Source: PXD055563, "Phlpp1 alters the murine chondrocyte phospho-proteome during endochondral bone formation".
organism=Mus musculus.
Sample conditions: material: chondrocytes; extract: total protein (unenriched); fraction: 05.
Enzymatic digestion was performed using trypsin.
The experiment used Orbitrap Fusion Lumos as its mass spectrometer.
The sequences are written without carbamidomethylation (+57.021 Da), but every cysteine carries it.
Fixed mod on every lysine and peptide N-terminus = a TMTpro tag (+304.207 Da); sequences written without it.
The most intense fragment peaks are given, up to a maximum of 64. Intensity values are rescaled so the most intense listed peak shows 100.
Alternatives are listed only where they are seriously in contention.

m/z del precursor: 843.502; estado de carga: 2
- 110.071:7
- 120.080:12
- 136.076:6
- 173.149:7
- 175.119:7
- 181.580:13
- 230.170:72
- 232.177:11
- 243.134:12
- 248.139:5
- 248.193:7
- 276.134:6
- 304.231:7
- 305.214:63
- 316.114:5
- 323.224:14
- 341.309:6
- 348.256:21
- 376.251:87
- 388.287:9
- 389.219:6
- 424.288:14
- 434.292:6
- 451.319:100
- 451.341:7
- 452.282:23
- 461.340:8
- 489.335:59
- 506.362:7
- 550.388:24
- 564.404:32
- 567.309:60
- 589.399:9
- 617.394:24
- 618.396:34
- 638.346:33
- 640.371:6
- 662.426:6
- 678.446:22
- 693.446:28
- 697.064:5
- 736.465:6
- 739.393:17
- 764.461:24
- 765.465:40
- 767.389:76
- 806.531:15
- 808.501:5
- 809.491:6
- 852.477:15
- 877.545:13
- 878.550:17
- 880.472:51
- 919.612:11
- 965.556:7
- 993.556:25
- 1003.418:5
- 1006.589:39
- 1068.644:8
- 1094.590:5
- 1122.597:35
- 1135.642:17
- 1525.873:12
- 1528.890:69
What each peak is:
F immonium	120.08
whole tag	305.21
int. DAE	316.11
a1	424.29
y1-NH3	434.29
y1	451.32
b1	452.28
y2	564.40
b2	567.31
b3	638.35
y3	693.45
a4	739.39
b4	767.39
y4	806.53
a5	852.48
b5	880.47
y5	919.61
a6	965.56
b6	993.56
b7	1122.60
Putative IDs:
1. FDAELLEIK (confidence 99%)
Molecular formula: C66[13C]14H130N12[15N]4O22
Matched intensity: 45%
Cleavages seen: 8 of 8
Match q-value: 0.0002
Residues whose order the peaks leave open: none
Likely interfering peptide: ALQFLEQVK/2 at m/z 842.52, with b2 489.34, y2 550.39, b3 617.39, y3 678.45, b4 764.46, b5 877.55, b6 1006.59